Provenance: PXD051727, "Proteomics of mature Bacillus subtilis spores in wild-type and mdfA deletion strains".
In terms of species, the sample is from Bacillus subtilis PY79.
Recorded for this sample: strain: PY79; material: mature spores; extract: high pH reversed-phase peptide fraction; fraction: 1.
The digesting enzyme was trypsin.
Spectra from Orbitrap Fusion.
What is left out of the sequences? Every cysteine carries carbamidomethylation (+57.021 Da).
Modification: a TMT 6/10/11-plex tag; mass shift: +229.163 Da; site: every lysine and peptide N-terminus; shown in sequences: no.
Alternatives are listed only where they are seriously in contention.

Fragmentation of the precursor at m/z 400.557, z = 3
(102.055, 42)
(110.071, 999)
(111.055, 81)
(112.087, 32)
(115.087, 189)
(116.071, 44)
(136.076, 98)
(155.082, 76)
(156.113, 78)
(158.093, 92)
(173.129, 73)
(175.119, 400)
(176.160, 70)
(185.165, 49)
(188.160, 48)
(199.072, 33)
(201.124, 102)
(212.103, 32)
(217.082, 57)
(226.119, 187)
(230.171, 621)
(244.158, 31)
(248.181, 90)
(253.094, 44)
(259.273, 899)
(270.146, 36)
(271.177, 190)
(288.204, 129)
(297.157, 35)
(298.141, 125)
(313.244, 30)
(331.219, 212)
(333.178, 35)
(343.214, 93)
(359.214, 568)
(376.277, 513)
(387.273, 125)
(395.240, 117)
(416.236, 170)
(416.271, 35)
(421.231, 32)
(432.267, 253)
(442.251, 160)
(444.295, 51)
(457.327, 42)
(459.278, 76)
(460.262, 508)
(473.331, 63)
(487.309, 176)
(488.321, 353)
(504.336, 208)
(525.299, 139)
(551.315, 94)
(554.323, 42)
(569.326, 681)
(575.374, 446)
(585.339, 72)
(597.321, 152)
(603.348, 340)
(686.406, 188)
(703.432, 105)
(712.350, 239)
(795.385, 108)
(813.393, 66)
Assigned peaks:
y1+ +R 175.12
y2+ +I 288.20
y3+ +V 387.27
y4+ +T 488.32
y5+ +D 603.35
y7++ +TH 421.23
b1+ +E 359.21
b2+ +T 460.26
b3+ +H 597.32
b4+ +D 712.35
b5+ +T 813.39
y1-NH3+ 158.09
y2-NH3+ 271.18
y5-H2O+ 585.34
b2-H2O+ 442.25
b5-H2O+ 795.39
a1+ 331.22
a2+ 432.27
a3+ 569.33
internal TV-CO 173.13
internal DT-H2O 199.07
internal TV 201.12
internal DT 217.08
internal HD 253.09
imm(E) 102.06
imm(H) 110.07
imm(R-NH3) 112.09
cleaved tag 230.17
Sequence: ETHDTVIR
Probability: 99%
Runners-up: -
Formula: C48[13C]4H87N14[15N]O17
Calculated mass: 1198.6509 Da
Bond coverage: 7 of 7
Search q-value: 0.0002
Protein's organism: Bacillus subtilis
Order not shown by the fragments: none